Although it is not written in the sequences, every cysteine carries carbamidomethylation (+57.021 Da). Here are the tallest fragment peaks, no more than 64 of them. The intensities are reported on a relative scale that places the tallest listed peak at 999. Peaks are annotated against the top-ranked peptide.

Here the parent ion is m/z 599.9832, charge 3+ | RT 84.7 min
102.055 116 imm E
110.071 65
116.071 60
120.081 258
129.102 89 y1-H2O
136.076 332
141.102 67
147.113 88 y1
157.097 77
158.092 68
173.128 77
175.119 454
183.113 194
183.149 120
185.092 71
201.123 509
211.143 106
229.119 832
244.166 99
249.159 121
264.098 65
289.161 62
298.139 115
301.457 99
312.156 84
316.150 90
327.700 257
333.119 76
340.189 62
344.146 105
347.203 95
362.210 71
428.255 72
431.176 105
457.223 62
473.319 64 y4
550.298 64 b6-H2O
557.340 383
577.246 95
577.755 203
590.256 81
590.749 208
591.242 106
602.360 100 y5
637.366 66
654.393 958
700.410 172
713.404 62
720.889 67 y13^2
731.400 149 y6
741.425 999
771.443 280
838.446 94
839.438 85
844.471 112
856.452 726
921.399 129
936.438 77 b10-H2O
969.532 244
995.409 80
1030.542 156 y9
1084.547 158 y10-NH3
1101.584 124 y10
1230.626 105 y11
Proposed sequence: QAASPLEAGELEELRGK
Conf.: 90%
Modified residues: none | Calculated mass: 1796.9268 Da | Mass error: +0.5 ppm | Intensity explained: 12% | Cleavages seen: 8 of 16 | Protein: Nuclear mitotic apparatus protein 1 (NUMA1, A0A0B8RSH5)
Probably co-isolated: LDIDSPPITAR [z=2] - 175.12 = y1, 229.12 = b2, 347.20 = y3, 557.34 = y5, 654.39 = y6, 741.43 = y7, 856.45 = y8, 969.53 = y9

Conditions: Source species: Sus scrofa domesticus. The protease here was trypsin. Instrument: Q Exactive HF (fragmentation by HCD).